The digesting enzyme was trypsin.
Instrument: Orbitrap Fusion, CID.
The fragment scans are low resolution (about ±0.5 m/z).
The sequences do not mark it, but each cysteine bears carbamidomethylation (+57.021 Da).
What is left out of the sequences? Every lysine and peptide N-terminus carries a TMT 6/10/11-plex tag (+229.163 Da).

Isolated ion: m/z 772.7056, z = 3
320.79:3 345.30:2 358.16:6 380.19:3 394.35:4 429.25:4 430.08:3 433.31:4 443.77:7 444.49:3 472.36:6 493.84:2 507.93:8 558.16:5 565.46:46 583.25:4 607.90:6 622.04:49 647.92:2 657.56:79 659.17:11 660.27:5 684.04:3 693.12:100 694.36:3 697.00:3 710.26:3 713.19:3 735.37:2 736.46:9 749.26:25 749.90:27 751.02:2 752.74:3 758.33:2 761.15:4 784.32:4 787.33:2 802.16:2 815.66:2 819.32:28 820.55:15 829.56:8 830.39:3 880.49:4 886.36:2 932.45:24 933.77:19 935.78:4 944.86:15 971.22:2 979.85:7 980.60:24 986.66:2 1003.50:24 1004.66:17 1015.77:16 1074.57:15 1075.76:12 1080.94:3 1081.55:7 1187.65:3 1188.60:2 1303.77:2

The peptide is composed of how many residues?
20 residues long.

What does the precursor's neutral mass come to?
Using (m/z − 1.00728) × 3, the mass is 2315.095 Da.

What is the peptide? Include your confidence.
1) DTHGFVGADLAALCTEAAMH (0.99)

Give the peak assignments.
ion	m/z
b12(2+)	693.12
b11(2+)	657.56
b10(2+)	622.04
b9(2+)	565.46
y7	819.32
b13(2+)	749.26
y9	1003.50
y8	932.45
y9 13C	1004.66
b18(2+)	1015.77
y10	1074.57
b16(2+)	944.86
y10 13C	1075.76
y6	659.17
b14(2+)	829.56
b8(2+)	507.93
b6(2+)	443.77
b7(2+)	472.36
y3	358.16
y6 13C	660.27
b5(2+)	394.35
y4	429.25
b4(2+)	320.79
y11	1187.65
y11 13C	1188.60
b1	345.30

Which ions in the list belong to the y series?
y3, y4, y6, y7, y8, y9, y10 and y11.

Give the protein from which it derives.
Cell division control protein 48 E (PAPYR_6990, A0ABQ8UE22), residues 468 to 487.

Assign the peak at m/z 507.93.
m/z 507.93: b8(2+), the first 8 residues (DTHGFVGA), charge 2+.